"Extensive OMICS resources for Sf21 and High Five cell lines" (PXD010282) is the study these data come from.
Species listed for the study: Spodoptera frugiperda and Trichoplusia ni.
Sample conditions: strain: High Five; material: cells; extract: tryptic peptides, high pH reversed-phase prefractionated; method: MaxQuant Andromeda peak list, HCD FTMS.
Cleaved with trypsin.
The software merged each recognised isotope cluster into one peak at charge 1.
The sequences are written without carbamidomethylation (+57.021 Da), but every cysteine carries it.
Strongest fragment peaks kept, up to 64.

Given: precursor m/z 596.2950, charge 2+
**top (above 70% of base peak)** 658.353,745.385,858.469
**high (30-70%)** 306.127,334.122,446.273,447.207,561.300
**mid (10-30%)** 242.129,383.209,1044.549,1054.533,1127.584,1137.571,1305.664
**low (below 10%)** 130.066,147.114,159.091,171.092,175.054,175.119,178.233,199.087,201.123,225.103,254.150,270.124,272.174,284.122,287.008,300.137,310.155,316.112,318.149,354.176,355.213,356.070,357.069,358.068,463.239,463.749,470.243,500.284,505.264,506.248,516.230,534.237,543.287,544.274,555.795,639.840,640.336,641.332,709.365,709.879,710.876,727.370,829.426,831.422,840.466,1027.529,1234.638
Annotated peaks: 858.469 -> y8 | 658.353 -> y6 | 745.385 -> y7 | 306.127 -> a2 | 334.122 -> b2 | 561.300 -> y5 | 446.273 -> y4 | 447.207 -> b3 | 1044.549 -> y9 | 383.209 -> b3-CH4SO | 727.370 -> y7-H2O | 270.124 -> b2-CH4SO | 175.119 -> y1 | 641.332 -> y6-NH3 | 316.112 -> b2-H2O | 470.243 -> b4-CH4SO | 640.336 -> y6-H2O | 544.274 -> y5-NH3 | 534.237 -> b4 | 840.466 -> y8-H2O | 516.230 -> b4-H2O | 543.287 -> y5-H2O | 201.123 -> int(LS) | 1027.529 -> y9-NH3 | 159.091 -> imm. W | 506.248 -> a4
Possible sequences:
1. M(ox)WLSPN(deam)GTIR [98%]
PTMs: oxidation on M1 and deamidation on N6
Elemental formula: C52H82N14O16S
Mass error: +0.0 ppm
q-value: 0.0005
Precursor neutral mass: 1190.575 Da
Stretches of unproven order: G7-I9